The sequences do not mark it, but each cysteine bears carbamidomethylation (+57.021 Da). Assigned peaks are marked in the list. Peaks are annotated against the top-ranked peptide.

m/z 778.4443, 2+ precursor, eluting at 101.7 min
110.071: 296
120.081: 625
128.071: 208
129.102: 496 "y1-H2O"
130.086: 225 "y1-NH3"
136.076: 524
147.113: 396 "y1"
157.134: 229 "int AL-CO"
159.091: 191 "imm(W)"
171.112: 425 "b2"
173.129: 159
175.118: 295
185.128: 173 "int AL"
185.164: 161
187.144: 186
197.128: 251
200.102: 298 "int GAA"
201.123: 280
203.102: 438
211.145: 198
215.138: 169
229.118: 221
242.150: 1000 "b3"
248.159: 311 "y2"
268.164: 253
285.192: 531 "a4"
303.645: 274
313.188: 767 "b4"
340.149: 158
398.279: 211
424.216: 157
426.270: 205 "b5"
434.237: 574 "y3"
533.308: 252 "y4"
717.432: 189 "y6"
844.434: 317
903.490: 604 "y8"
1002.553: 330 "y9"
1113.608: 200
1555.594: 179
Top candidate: LGAALQVGEALVWTK
Posterior probability: 99%
Could also be: none
PTMs: none
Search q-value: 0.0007
Protein: BBSome complex member BBS4 (BBS4, Q96RK4)
Residues: 424-438
Observed mass: 1554.874 Da

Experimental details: Species listed for the study: Caenorhabditis elegans and Homo sapiens. Digestion: trypsin. Spectra were recorded on Q Exactive HF using HCD fragmentation.